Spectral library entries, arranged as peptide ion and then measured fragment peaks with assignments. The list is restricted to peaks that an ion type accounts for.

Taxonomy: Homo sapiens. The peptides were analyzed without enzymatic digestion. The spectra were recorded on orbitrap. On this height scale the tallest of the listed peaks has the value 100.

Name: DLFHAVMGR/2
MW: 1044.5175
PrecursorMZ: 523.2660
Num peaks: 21
86.097 15 Imm-L/I
110.072 28 Imm-H
120.081 24 Imm-F
175.120 5 y1
201.123 25 a2
209.103 5 int. HA
229.118 12 b2
232.141 4 y2
346.155 3 y3-NH3
356.172 3 int. FHA
363.181 8 y3
462.250 24 y4
485.252 5 a4
513.245 5 b4
533.288 70 y5
556.286 2 a5
584.284 5 b5
670.347 100 y6
683.352 2 b6
817.414 38 y7
930.490 5 y8
P(correct): 99%

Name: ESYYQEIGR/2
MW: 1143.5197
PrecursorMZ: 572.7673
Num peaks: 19
86.097 10 Imm-L/I
102.056 6 a1
136.076 100 Imm-Y
175.120 9 y1
189.087 5 a2
199.071 6 b2-H2O
217.082 3 b2
232.141 15 y2
292.129 4 int. YQ
292.661 4 y5-H2O(2+)
345.225 13 y3
362.133 5 b3-H2O
380.147 3 b3
474.267 25 y4
584.318 3 y5-H2O
585.304 11 y5-NH3
602.326 37 y5
765.392 42 y6
928.454 16 y7
P(correct): 99%